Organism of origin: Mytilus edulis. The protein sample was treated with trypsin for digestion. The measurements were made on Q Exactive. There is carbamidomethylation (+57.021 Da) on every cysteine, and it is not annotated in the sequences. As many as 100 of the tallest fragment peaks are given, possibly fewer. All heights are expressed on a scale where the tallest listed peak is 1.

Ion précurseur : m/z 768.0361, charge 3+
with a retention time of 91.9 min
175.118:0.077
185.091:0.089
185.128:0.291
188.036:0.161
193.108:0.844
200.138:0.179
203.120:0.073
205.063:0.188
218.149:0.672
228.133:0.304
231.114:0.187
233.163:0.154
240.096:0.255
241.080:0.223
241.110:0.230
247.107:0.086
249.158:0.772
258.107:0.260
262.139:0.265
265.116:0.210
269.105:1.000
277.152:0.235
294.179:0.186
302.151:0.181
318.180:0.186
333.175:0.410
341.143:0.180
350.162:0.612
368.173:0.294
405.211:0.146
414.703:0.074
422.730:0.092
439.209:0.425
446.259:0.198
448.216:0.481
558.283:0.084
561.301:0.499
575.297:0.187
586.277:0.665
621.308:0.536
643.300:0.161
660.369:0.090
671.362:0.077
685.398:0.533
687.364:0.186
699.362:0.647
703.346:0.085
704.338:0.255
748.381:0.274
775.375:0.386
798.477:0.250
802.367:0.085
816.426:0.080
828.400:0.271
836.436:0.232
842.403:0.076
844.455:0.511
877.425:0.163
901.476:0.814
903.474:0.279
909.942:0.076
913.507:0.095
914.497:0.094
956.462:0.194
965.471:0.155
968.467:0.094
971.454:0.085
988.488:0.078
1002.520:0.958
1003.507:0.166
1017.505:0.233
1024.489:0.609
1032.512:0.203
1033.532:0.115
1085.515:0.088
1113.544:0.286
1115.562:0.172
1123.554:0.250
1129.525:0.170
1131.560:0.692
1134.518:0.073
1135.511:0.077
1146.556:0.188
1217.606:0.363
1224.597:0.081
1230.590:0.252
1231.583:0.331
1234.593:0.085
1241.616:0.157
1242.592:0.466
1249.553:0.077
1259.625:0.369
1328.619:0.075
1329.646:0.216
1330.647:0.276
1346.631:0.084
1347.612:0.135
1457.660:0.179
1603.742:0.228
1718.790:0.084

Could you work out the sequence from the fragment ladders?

At charge 3+, a precursor m/z of 768.0361 gives a neutral mass of 2301.086 Da.

Beginning at water plus a proton (19.018), read the y ions from the C-terminus:
y2 218.149: +199.131 = a gap (could be A + K, in either order)
y3 333.175: +115.026 = D
y4 446.259: +113.084 = L/I
y5 575.297: +129.038 = E
y6 704.338: +129.041 = E
y7 775.375: +71.037 = A
y8 903.474: +128.099 = K
y9 1032.512: +129.038 = E
y10 1146.556: +114.044 = N
y11 1217.606: +71.050 = A
y12 1346.631: +129.025 = E
y14 1603.742: +257.111 = a gap (could be A + W, or E + Q, in either order)
The last y ion falls 698.35 short of MH+, which corresponds to an unread stretch

From a start of one proton (1.007), the b ions read from the N-terminal end:
b2 269.105: +268.098 = a gap (could be H + M, in either order)
b3 368.173: +99.068 = V
b4 439.209: +71.036 = A
b5 586.277: +147.068 = F
b6 699.362: +113.085 = L/I
b7 828.400: +129.038 = E
b8 956.462: +128.062 = Q
b9 1085.515: +129.053 = E

Sequence with mass gaps: [268.098 Da]VAFLEQEANEKAEELD[199.131 Da]. L is written for L/I.

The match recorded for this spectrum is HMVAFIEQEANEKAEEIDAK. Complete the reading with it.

268.098 Da is HM, whose residues add up to 268.099.
199.131 Da is AK, whose residues add up to 199.132.
Whole peptide: calculated 2301.095 Da, measured 2301.086.

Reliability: firm, 99%
Marked peaks:
200.138 y2-H2O
218.149 y2
241.110 a2
269.105 b2
302.151 int(MVA)
318.180 int(VAF)
333.175 y3
350.162 b3-H2O
368.173 b3
414.703 b7 2+
439.209 b4
446.259 y4
558.283 a5
575.297 y5
586.277 b5
671.362 a6
699.362 b6
704.338 y6
775.375 y7
802.367 y14 2+
828.400 b7
903.474 y8
956.462 b8
1017.505 y18 2+
1032.512 y9
1085.515 b9
1129.525 y10-NH3
1146.556 y10
1217.606 y11
1328.619 y12-H2O
1346.631 y12
1457.660 y13-NH3
1603.742 y14
Apparently also in the isolation window: YLQETGPSVLWDK [z=2] - y2 262.139, b2 277.152, b3 405.211, y3 448.216, y4 561.301, y5 660.369, y7 844.455, y8 901.476, y9 1002.520, y10 1131.560, y11 1259.625